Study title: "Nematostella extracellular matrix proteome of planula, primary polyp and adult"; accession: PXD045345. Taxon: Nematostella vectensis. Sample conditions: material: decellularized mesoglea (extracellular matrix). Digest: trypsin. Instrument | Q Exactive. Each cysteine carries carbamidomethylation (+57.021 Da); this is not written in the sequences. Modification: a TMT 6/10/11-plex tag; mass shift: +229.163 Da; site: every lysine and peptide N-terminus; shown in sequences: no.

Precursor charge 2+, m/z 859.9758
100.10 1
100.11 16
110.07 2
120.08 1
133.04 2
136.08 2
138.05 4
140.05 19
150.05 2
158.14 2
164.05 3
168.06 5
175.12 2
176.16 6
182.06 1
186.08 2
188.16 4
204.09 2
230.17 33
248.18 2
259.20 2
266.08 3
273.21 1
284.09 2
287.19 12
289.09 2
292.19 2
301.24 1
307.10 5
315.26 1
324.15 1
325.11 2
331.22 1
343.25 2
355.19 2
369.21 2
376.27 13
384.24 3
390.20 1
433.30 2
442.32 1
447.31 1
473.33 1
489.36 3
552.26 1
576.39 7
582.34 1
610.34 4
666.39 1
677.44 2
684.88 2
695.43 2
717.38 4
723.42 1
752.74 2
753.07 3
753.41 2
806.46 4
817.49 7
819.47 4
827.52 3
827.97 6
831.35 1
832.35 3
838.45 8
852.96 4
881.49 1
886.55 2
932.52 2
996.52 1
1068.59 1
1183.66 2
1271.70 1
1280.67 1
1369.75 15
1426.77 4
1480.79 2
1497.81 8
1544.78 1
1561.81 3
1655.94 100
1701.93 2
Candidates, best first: {"GPPEIDGM[Oxidation]TSLK": "high"}
Mods: oxidation on M8 | Formula: C69[13C]8H129N15[15N]2O24S | Mass error: +2.6 ppm | Protein match: RRM domain-containing protein (NEMVEDRAFT_v1g108573, A7S877) | Species: Nematostella vectensis | Precursor neutral mass: 1717.937 Da | Residues whose order the peaks leave open: P3-E4, G7-M8
Labelled peaks: y1 +K at 376.27; y2 +L at 489.36; y3 +S at 576.39; y4 +T at 677.44; y6 +GM[Oxidation] at 881.49; y7 +D at 996.52; b1 +G at 287.19; b2 +P at 384.24; b4 +PE at 610.34; b5 +I at 723.42; b6 +D at 838.45; y5-H2O at 806.46; y6-CH4SO at 817.49; y7-CH4SO at 932.52; y10-CH4SO at 1271.70; a1 at 259.20; a4 at 582.34; a5 at 695.43; precursor-CH4SO++ at 827.97; cleaved tag at 230.17